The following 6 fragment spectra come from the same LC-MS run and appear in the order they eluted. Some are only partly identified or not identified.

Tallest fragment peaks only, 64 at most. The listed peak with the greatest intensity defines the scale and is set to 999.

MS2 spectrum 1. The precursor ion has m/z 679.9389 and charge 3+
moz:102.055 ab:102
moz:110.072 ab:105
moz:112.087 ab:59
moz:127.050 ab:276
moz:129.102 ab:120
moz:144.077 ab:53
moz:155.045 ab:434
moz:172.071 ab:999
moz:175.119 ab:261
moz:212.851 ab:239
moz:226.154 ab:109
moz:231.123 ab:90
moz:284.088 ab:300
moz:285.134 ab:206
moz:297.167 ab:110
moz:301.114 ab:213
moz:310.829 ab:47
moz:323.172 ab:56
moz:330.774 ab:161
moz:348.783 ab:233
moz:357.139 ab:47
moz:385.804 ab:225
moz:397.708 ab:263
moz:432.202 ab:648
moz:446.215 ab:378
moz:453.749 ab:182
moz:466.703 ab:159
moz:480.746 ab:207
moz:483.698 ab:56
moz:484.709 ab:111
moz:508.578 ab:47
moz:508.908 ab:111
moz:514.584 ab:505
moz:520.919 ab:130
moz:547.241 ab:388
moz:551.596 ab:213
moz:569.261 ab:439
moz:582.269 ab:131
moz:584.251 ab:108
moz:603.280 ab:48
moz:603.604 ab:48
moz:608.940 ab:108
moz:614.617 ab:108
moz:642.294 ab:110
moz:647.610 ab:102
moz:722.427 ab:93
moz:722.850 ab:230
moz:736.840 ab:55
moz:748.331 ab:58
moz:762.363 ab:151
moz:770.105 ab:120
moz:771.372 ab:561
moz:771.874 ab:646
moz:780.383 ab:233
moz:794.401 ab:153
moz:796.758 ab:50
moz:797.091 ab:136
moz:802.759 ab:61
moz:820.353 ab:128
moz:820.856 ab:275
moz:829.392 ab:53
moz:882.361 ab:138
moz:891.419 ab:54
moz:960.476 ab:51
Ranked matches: {"GNEPGSDRS(ph)PS(ph)PKHPC(cam)R": "95%"}
Precursor error: +1.2 ppm
Organism: Homo sapiens
Explained peaks:
moz:102.055 ab:102 label:imm(E)
moz:110.072 ab:105 label:imm(H)
moz:112.087 ab:59 label:imm(R-NH3)
moz:127.050 ab:276 label:?
moz:129.102 ab:120 label:?
moz:144.077 ab:53 label:a_2
moz:155.045 ab:434 label:b_2-NH3
moz:172.071 ab:999 label:b_2
moz:175.119 ab:261 label:y_1
moz:212.851 ab:239 label:?
moz:226.154 ab:109 label:?
moz:231.123 ab:90 label:?
moz:284.088 ab:300 label:b_3-NH3
moz:285.134 ab:206 label:y_4++
moz:297.167 ab:110 label:?
moz:301.114 ab:213 label:b_3
moz:310.829 ab:47 label:?
moz:323.172 ab:56 label:?
moz:330.774 ab:161 label:?
moz:348.783 ab:233 label:?
moz:357.139 ab:47 label:int. PGSD
moz:385.804 ab:225 label:?
moz:397.708 ab:263 label:y_6++
moz:432.202 ab:648 label:y_3
moz:446.215 ab:378 label:?
moz:453.749 ab:182 label:?
moz:466.703 ab:159 label:?
moz:480.746 ab:207 label:y_8-H3PO4++
moz:483.698 ab:56 label:?
moz:484.709 ab:111 label:?
moz:508.578 ab:47 label:?
moz:508.908 ab:111 label:?
moz:514.584 ab:505 label:?
moz:520.919 ab:130 label:?
moz:547.241 ab:388 label:?
moz:551.596 ab:213 label:?
moz:569.261 ab:439 label:y_4
moz:582.269 ab:131 label:?
moz:584.251 ab:108 label:?
moz:603.280 ab:48 label:?
moz:603.604 ab:48 label:?
moz:608.940 ab:108 label:?
moz:614.617 ab:108 label:?
moz:642.294 ab:110 label:y_10-H3PO4++
moz:647.610 ab:102 label:?
moz:722.427 ab:93 label:?
moz:722.850 ab:230 label:?
moz:736.840 ab:55 label:?
moz:748.331 ab:58 label:?
moz:762.363 ab:151 label:?
moz:770.105 ab:120 label:?
moz:771.372 ab:561 label:?
moz:771.874 ab:646 label:?
moz:780.383 ab:233 label:?
moz:794.401 ab:153 label:y_6
moz:796.758 ab:50 label:?
moz:797.091 ab:136 label:?
moz:802.759 ab:61 label:?
moz:820.353 ab:128 label:y_14-H3PO4++
moz:820.856 ab:275 label:?
moz:829.392 ab:53 label:?
moz:882.361 ab:138 label:b_9-H3PO4
moz:891.419 ab:54 label:?
moz:960.476 ab:51 label:y_8-H3PO4

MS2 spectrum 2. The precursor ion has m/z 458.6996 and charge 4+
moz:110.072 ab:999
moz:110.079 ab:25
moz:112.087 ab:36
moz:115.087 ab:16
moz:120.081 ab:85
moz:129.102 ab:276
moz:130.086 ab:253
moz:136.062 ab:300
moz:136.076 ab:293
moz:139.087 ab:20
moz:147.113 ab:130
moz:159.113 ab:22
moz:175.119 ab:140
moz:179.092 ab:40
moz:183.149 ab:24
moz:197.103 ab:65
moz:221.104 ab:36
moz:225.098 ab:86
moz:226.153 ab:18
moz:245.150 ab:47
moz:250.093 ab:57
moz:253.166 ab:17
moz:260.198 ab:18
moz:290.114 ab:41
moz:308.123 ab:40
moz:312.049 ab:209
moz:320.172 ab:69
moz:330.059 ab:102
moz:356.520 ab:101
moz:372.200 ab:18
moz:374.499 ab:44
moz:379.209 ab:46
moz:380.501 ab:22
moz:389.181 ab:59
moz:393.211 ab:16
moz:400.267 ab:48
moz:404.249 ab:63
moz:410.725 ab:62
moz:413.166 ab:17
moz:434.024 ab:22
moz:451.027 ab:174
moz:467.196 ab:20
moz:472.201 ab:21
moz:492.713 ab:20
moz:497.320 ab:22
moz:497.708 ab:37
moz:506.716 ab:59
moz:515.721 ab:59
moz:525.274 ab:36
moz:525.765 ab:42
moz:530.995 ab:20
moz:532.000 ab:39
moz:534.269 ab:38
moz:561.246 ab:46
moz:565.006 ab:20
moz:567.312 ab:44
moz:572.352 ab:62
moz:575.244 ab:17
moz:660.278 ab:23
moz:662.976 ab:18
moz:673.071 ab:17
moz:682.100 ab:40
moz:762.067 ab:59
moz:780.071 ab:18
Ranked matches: {"HSGSDRSS(ph)FSHYSGLK": "35%", "HSGSDRS(ph)SFSHYSGLK": "30%", "HSGS(ph)DRSSFSHYSGLK": "20%", "HSGSDRSSFS(ph)HYSGLK": "10%"}
The site of the modification is ambiguous.
Organism: Homo sapiens
Explained peaks (first sequence):
moz:110.072 ab:999 label:imm(H)
moz:110.079 ab:25 label:?
moz:112.087 ab:36 label:imm(R-NH3)
moz:115.087 ab:16 label:?
moz:120.081 ab:85 label:imm(F)
moz:129.102 ab:276 label:y_1-H2O
moz:130.086 ab:253 label:y_1-NH3
moz:136.062 ab:300 label:?
moz:136.076 ab:293 label:imm(Y)
moz:139.087 ab:20 label:?
moz:147.113 ab:130 label:y_1
moz:159.113 ab:22 label:y_3++
moz:175.119 ab:140 label:?
moz:179.092 ab:40 label:?
moz:183.149 ab:24 label:?
moz:197.103 ab:65 label:a_2
moz:221.104 ab:36 label:?
moz:225.098 ab:86 label:b_2
moz:226.153 ab:18 label:?
moz:245.150 ab:47 label:?
moz:250.093 ab:57 label:?
moz:253.166 ab:17 label:?
moz:260.198 ab:18 label:y_2
moz:290.114 ab:41 label:int. YSG-H2O
moz:308.123 ab:40 label:int. YSG
moz:312.049 ab:209 label:?
moz:320.172 ab:69 label:?
moz:330.059 ab:102 label:?
moz:356.520 ab:101 label:?
moz:372.200 ab:18 label:?
moz:374.499 ab:44 label:?
moz:379.209 ab:46 label:?
moz:380.501 ab:22 label:?
moz:389.181 ab:59 label:?
moz:393.211 ab:16 label:?
moz:400.267 ab:48 label:?
moz:404.249 ab:63 label:y_4
moz:410.725 ab:62 label:?
moz:413.166 ab:17 label:?
moz:434.024 ab:22 label:?
moz:451.027 ab:174 label:?
moz:467.196 ab:20 label:?
moz:472.201 ab:21 label:b_9-H3PO4++
moz:492.713 ab:20 label:?
moz:497.320 ab:22 label:?
moz:497.708 ab:37 label:?
moz:506.716 ab:59 label:?
moz:515.721 ab:59 label:b_10-H3PO4++
moz:525.274 ab:36 label:?
moz:525.765 ab:42 label:?
moz:530.995 ab:20 label:?
moz:532.000 ab:39 label:?
moz:534.269 ab:38 label:?
moz:561.246 ab:46 label:?
moz:565.006 ab:20 label:?
moz:567.312 ab:44 label:y_5
moz:572.352 ab:62 label:?
moz:575.244 ab:17 label:?
moz:660.278 ab:23 label:?
moz:662.976 ab:18 label:?
moz:673.071 ab:17 label:?
moz:682.100 ab:40 label:?
moz:762.067 ab:59 label:?
moz:780.071 ab:18 label:?

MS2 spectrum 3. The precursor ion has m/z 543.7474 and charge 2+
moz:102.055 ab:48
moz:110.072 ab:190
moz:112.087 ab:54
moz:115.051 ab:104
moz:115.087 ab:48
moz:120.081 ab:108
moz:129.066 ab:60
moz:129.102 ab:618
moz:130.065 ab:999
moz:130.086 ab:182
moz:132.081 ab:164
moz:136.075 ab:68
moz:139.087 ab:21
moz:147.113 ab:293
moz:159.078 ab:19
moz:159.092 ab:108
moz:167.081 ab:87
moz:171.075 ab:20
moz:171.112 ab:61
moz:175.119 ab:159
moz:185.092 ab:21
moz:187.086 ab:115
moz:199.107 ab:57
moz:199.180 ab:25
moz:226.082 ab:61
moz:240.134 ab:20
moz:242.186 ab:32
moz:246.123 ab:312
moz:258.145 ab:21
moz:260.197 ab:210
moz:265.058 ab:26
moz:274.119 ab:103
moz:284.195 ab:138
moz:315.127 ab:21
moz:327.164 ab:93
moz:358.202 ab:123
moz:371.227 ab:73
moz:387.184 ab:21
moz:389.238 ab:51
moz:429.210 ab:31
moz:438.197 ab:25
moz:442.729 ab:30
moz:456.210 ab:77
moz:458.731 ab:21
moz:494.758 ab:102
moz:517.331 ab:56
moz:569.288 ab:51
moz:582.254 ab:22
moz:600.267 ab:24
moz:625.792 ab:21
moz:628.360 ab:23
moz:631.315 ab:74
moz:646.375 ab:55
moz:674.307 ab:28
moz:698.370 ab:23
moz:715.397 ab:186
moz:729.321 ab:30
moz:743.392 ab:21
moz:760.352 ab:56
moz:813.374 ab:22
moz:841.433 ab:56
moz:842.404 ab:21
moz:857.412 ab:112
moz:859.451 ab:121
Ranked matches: {"SWS(ph)EKELK": "99%"}
Precursor error: +0.7 ppm
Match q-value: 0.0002
Organism: Homo sapiens
Explained peaks:
moz:102.055 ab:48 label:imm(E)
moz:110.072 ab:190 label:?
moz:112.087 ab:54 label:?
moz:115.051 ab:104 label:?
moz:115.087 ab:48 label:?
moz:120.081 ab:108 label:?
moz:129.066 ab:60 label:?
moz:129.102 ab:618 label:y_1-H2O
moz:130.065 ab:999 label:?
moz:130.086 ab:182 label:y_1-NH3
moz:132.081 ab:164 label:?
moz:136.075 ab:68 label:?
moz:139.087 ab:21 label:?
moz:147.113 ab:293 label:y_1
moz:159.078 ab:19 label:?
moz:159.092 ab:108 label:imm(W)
moz:167.081 ab:87 label:?
moz:171.075 ab:20 label:?
moz:171.112 ab:61 label:?
moz:175.119 ab:159 label:?
moz:185.092 ab:21 label:?
moz:187.086 ab:115 label:?
moz:199.107 ab:57 label:?
moz:199.180 ab:25 label:?
moz:226.082 ab:61 label:?
moz:240.134 ab:20 label:?
moz:242.186 ab:32 label:y_2-H2O
moz:246.123 ab:312 label:a_2
moz:258.145 ab:21 label:?
moz:260.197 ab:210 label:y_2
moz:265.058 ab:26 label:?
moz:274.119 ab:103 label:b_2
moz:284.195 ab:138 label:?
moz:315.127 ab:21 label:?
moz:327.164 ab:93 label:?
moz:358.202 ab:123 label:y_6-H3PO4++
moz:371.227 ab:73 label:y_3-H2O
moz:387.184 ab:21 label:int. EKE
moz:389.238 ab:51 label:y_3
moz:429.210 ab:31 label:?
moz:438.197 ab:25 label:?
moz:442.729 ab:30 label:?
moz:456.210 ab:77 label:?
moz:458.731 ab:21 label:?
moz:494.758 ab:102 label:parent-H3PO4++
moz:517.331 ab:56 label:y_4
moz:569.288 ab:51 label:?
moz:582.254 ab:22 label:?
moz:600.267 ab:24 label:?
moz:625.792 ab:21 label:?
moz:628.360 ab:23 label:y_5-H2O
moz:631.315 ab:74 label:?
moz:646.375 ab:55 label:y_5
moz:674.307 ab:28 label:?
moz:698.370 ab:23 label:?
moz:715.397 ab:186 label:y_6-H3PO4
moz:729.321 ab:30 label:b_6-H3PO4
moz:743.392 ab:21 label:?
moz:760.352 ab:56 label:?
moz:813.374 ab:22 label:y_6
moz:841.433 ab:56 label:?
moz:842.404 ab:21 label:b_7-H3PO4
moz:857.412 ab:112 label:?
moz:859.451 ab:121 label:?

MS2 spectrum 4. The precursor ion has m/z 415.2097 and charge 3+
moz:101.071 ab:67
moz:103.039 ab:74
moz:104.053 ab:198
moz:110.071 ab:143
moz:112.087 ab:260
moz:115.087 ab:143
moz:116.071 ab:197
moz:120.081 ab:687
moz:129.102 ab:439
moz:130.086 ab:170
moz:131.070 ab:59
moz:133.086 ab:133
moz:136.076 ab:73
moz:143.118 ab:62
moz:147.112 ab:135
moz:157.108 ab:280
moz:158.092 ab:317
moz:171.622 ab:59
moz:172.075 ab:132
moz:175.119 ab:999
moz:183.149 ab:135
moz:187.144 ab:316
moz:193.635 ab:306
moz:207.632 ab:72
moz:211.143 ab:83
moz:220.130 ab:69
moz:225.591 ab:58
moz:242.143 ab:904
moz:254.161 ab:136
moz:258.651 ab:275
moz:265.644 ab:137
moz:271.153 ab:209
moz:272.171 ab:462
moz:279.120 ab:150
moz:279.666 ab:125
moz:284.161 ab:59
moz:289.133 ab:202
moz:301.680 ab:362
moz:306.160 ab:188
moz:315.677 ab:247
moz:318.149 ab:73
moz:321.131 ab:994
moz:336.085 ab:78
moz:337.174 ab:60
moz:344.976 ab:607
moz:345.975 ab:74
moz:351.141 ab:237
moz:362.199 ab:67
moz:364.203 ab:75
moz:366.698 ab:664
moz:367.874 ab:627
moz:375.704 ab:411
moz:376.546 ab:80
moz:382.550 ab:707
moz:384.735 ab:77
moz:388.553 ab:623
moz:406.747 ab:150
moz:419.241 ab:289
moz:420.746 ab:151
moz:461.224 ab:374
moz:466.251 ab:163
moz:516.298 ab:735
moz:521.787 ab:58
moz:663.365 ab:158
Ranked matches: {"RRTS(ph)FPLMR": "85%", "RRT(ph)SFPLMR": "15%"}
The site of the modification is ambiguous.
Precursor error: +1.3 ppm
Organism: Homo sapiens
Explained peaks (first sequence):
moz:101.071 ab:67 label:?
moz:103.039 ab:74 label:?
moz:104.053 ab:198 label:imm(M)
moz:110.071 ab:143 label:?
moz:112.087 ab:260 label:imm(R-NH3)
moz:115.087 ab:143 label:?
moz:116.071 ab:197 label:?
moz:120.081 ab:687 label:imm(F)
moz:129.102 ab:439 label:?
moz:130.086 ab:170 label:?
moz:131.070 ab:59 label:?
moz:133.086 ab:133 label:?
moz:136.076 ab:73 label:?
moz:143.118 ab:62 label:?
moz:147.112 ab:135 label:?
moz:157.108 ab:280 label:b_2++
moz:158.092 ab:317 label:y_1-NH3
moz:171.622 ab:59 label:?
moz:172.075 ab:132 label:?
moz:175.119 ab:999 label:y_1
moz:183.149 ab:135 label:int. PL-CO
moz:187.144 ab:316 label:?
moz:193.635 ab:306 label:?
moz:207.632 ab:72 label:b_3++
moz:211.143 ab:83 label:int. PL
moz:220.130 ab:69 label:?
moz:225.591 ab:58 label:?
moz:242.143 ab:904 label:b_4-H3PO4++
moz:254.161 ab:136 label:?
moz:258.651 ab:275 label:y_4++
moz:265.644 ab:137 label:?
moz:271.153 ab:209 label:?
moz:272.171 ab:462 label:?
moz:279.120 ab:150 label:?
moz:279.666 ab:125 label:?
moz:284.161 ab:59 label:?
moz:289.133 ab:202 label:y_2-NH3
moz:301.680 ab:362 label:?
moz:306.160 ab:188 label:y_2
moz:315.677 ab:247 label:b_5-H3PO4++
moz:318.149 ab:73 label:?
moz:321.131 ab:994 label:?
moz:336.085 ab:78 label:?
moz:337.174 ab:60 label:?
moz:344.976 ab:607 label:?
moz:345.975 ab:74 label:?
moz:351.141 ab:237 label:?
moz:362.199 ab:67 label:?
moz:364.203 ab:75 label:b_6-H3PO4++
moz:366.698 ab:664 label:y_6-H3PO4++
moz:367.874 ab:627 label:?
moz:375.704 ab:411 label:?
moz:376.546 ab:80 label:?
moz:382.550 ab:707 label:parent-H3PO4+++
moz:384.735 ab:77 label:?
moz:388.553 ab:623 label:?
moz:406.747 ab:150 label:?
moz:419.241 ab:289 label:y_3
moz:420.746 ab:151 label:b_7-H3PO4++
moz:461.224 ab:374 label:b_7-NH3++
moz:466.251 ab:163 label:?
moz:516.298 ab:735 label:y_4
moz:521.787 ab:58 label:?
moz:663.365 ab:158 label:y_5

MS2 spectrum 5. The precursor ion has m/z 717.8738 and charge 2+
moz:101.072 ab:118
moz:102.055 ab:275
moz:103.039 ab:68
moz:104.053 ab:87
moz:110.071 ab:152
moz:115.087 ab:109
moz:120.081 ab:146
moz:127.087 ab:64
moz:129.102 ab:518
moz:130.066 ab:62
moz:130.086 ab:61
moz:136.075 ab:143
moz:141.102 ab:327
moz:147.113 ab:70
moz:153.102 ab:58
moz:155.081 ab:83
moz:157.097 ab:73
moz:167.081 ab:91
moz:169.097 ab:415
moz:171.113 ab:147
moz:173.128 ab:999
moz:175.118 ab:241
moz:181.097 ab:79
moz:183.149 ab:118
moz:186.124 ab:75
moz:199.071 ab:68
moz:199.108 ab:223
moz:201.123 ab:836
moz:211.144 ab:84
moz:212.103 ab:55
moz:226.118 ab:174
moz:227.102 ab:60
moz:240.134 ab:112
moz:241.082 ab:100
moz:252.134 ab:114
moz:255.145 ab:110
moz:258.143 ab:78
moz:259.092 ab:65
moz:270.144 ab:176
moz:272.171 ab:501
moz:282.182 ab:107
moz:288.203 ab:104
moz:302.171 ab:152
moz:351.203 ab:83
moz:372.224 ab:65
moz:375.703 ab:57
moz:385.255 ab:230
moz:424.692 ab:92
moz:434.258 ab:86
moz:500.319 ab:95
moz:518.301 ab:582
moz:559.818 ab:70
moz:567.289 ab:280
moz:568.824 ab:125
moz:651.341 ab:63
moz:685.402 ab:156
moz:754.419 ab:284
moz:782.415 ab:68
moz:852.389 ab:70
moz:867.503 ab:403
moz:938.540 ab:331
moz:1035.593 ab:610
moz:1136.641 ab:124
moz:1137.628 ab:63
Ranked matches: {"TVTPALS(ph)SNVLPR": "98%"}
Precursor error: +3.6 ppm
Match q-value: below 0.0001
Organism: Homo sapiens
Explained peaks:
moz:101.072 ab:118 label:?
moz:102.055 ab:275 label:?
moz:103.039 ab:68 label:?
moz:104.053 ab:87 label:?
moz:110.071 ab:152 label:?
moz:115.087 ab:109 label:?
moz:120.081 ab:146 label:?
moz:127.087 ab:64 label:?
moz:129.102 ab:518 label:?
moz:130.066 ab:62 label:?
moz:130.086 ab:61 label:?
moz:136.075 ab:143 label:?
moz:141.102 ab:327 label:int. PA-CO
moz:147.113 ab:70 label:?
moz:153.102 ab:58 label:?
moz:155.081 ab:83 label:?
moz:157.097 ab:73 label:?
moz:167.081 ab:91 label:?
moz:169.097 ab:415 label:int. PA
moz:171.113 ab:147 label:int. TP-CO
moz:173.128 ab:999 label:a_2
moz:175.118 ab:241 label:y_1
moz:181.097 ab:79 label:int. TP-H2O
moz:183.149 ab:118 label:int. LP-CO
moz:186.124 ab:75 label:?
moz:199.071 ab:68 label:?
moz:199.108 ab:223 label:int. TP
moz:201.123 ab:836 label:b_2
moz:211.144 ab:84 label:int. LP
moz:212.103 ab:55 label:?
moz:226.118 ab:174 label:?
moz:227.102 ab:60 label:?
moz:240.134 ab:112 label:?
moz:241.082 ab:100 label:?
moz:252.134 ab:114 label:int. TPA-H2O
moz:255.145 ab:110 label:y_2-NH3
moz:258.143 ab:78 label:?
moz:259.092 ab:65 label:?
moz:270.144 ab:176 label:int. TPA
moz:272.171 ab:501 label:y_2
moz:282.182 ab:107 label:int. PAL
moz:288.203 ab:104 label:?
moz:302.171 ab:152 label:b_3
moz:351.203 ab:83 label:?
moz:372.224 ab:65 label:?
moz:375.703 ab:57 label:?
moz:385.255 ab:230 label:y_3
moz:424.692 ab:92 label:?
moz:434.258 ab:86 label:y_8-H3PO4++
moz:500.319 ab:95 label:?
moz:518.301 ab:582 label:y_10-H3PO4++
moz:559.818 ab:70 label:?
moz:567.289 ab:280 label:y_10++
moz:568.824 ab:125 label:y_11-H3PO4++
moz:651.341 ab:63 label:?
moz:685.402 ab:156 label:y_6
moz:754.419 ab:284 label:y_7-H3PO4
moz:782.415 ab:68 label:?
moz:852.389 ab:70 label:y_7
moz:867.503 ab:403 label:y_8-H3PO4
moz:938.540 ab:331 label:y_9-H3PO4
moz:1035.593 ab:610 label:y_10-H3PO4
moz:1136.641 ab:124 label:y_11-H3PO4
moz:1137.628 ab:63 label:?

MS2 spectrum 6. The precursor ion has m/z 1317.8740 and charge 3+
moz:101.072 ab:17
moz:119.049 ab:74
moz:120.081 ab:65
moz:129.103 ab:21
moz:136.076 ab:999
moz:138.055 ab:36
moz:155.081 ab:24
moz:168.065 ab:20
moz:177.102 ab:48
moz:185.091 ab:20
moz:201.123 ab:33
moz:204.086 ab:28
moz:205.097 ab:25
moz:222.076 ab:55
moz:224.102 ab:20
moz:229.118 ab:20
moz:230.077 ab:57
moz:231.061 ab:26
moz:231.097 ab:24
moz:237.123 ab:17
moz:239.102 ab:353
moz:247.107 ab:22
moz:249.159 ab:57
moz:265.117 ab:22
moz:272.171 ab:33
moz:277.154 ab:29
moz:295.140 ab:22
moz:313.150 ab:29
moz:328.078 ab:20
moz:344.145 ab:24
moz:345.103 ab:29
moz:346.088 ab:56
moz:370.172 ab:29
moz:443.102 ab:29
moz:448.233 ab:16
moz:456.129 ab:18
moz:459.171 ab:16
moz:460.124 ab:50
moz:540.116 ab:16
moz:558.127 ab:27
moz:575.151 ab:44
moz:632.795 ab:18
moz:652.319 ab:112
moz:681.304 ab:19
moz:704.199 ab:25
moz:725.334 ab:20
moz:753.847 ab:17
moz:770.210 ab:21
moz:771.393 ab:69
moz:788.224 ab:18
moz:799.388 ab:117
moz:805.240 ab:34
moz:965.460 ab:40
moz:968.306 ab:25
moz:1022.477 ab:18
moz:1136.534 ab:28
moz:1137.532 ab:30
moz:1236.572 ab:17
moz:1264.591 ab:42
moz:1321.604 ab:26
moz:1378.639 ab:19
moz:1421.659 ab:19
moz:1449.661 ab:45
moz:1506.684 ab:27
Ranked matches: {"GFGSFRFPS(ph)GNQGGAGPSQGSGGGTGGSVYTEDNDDDLYG": "90%"}
Precursor error: +1.8 ppm
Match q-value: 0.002
Organism: Homo sapiens
Explained peaks:
moz:101.072 ab:17 label:imm(Q)
moz:119.049 ab:74 label:?
moz:120.081 ab:65 label:imm(F)
moz:129.103 ab:21 label:?
moz:136.076 ab:999 label:imm(Y)
moz:138.055 ab:36 label:?
moz:155.081 ab:24 label:int. GP
moz:168.065 ab:20 label:?
moz:177.102 ab:48 label:a_2
moz:185.091 ab:20 label:int. PS
moz:201.123 ab:33 label:int. DL-CO
moz:204.086 ab:28 label:?
moz:205.097 ab:25 label:b_2
moz:222.076 ab:55 label:?
moz:224.102 ab:20 label:?
moz:229.118 ab:20 label:int. DL
moz:230.077 ab:57 label:int. DN
moz:231.061 ab:26 label:int. DD
moz:231.097 ab:24 label:int. TE
moz:237.123 ab:17 label:int. YT-CO
moz:239.102 ab:353 label:y_2
moz:247.107 ab:22 label:int. YT-H2O
moz:249.159 ab:57 label:int. LY-CO
moz:265.117 ab:22 label:int. YT
moz:272.171 ab:33 label:?
moz:277.154 ab:29 label:int. LY
moz:295.140 ab:22 label:int. PSQ-H2O
moz:313.150 ab:29 label:int. PSQ
moz:328.078 ab:20 label:?
moz:344.145 ab:24 label:int. DDL
moz:345.103 ab:29 label:int. DND
moz:346.088 ab:56 label:int. DDD
moz:370.172 ab:29 label:int. GPSQ
moz:443.102 ab:29 label:?
moz:448.233 ab:16 label:int. GSFR
moz:456.129 ab:18 label:?
moz:459.171 ab:16 label:int. DDDL
moz:460.124 ab:50 label:?
moz:540.116 ab:16 label:?
moz:558.127 ab:27 label:?
moz:575.151 ab:44 label:?
moz:632.795 ab:18 label:b_12-H3PO4++
moz:652.319 ab:112 label:b_6
moz:681.304 ab:19 label:?
moz:704.199 ab:25 label:?
moz:725.334 ab:20 label:b_15-H3PO4++
moz:753.847 ab:17 label:b_16-H3PO4++
moz:770.210 ab:21 label:?
moz:771.393 ab:69 label:a_7
moz:788.224 ab:18 label:?
moz:799.388 ab:117 label:b_7
moz:805.240 ab:34 label:?
moz:965.460 ab:40 label:b_9-H3PO4
moz:968.306 ab:25 label:?
moz:1022.477 ab:18 label:b_10-H3PO4
moz:1136.534 ab:28 label:b_11-H3PO4
moz:1137.532 ab:30 label:b_11-H3PO4 13C
moz:1236.572 ab:17 label:?
moz:1264.591 ab:42 label:b_12-H3PO4
moz:1321.604 ab:26 label:b_13-H3PO4
moz:1378.639 ab:19 label:b_14-H3PO4
moz:1421.659 ab:19 label:?
moz:1449.661 ab:45 label:b_15-H3PO4
moz:1506.684 ab:27 label:b_16-H3PO4

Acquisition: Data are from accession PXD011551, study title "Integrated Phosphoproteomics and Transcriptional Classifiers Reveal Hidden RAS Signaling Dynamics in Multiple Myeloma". Taxonomy: Homo sapiens. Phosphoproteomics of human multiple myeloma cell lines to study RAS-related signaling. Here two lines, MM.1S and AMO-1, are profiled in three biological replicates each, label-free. Recorded for this sample: health: multiple myeloma; strain: AMO-1; extract: phosphopeptide enrichment (Fe3+-IMAC). Digestion enzyme: trypsin. Spectra were recorded on Q Exactive Plus using HCD fragmentation.